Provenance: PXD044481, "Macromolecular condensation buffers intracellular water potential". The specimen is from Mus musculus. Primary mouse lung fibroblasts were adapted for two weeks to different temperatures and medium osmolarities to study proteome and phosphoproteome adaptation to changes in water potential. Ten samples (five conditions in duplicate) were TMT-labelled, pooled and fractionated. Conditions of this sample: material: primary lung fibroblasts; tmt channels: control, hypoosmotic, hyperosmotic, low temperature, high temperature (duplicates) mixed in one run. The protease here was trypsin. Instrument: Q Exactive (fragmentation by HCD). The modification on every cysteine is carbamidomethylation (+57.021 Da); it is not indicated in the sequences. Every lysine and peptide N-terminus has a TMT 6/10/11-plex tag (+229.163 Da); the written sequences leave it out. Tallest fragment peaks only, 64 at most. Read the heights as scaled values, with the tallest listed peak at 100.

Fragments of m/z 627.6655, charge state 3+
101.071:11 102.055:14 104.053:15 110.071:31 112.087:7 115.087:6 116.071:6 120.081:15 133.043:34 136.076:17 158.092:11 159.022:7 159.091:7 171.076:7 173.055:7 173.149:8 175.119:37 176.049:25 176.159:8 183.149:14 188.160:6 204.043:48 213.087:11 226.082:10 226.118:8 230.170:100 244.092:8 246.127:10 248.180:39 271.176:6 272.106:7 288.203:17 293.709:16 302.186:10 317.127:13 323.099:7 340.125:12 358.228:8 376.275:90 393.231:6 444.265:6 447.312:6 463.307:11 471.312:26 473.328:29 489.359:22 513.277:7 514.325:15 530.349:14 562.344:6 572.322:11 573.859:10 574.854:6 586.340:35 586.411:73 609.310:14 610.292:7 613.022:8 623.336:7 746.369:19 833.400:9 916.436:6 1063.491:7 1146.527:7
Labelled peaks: 102.055 [immonium E]; 104.053 [immonium M]; 133.043 [immonium C(cam)]; 230.170 [intact tag]; 293.709 [y3++]; 358.228 [b2]; 376.275 [y1]; 471.312 [b3]; 489.359 [y2]; 586.340 [b4]; 586.411 [y3]; 746.369 [b5]; 833.400 [b6]; 916.436 [b7-H2O]; 1063.491 [b8]; 1146.527 [b9-H2O]
Candidate: AGLN(+0.98)CSTETMPIK
Certainty: 99%
Not ruled out: -
Modified residues: deamidation on N4 | Precursor error: -2.3 ppm | Share of listed intensity explained: 44% | Bonds covered: 9 of 12 | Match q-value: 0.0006 | Species: Mus musculus | Order taken from the database: A1-G2, T7-E8, T9-M10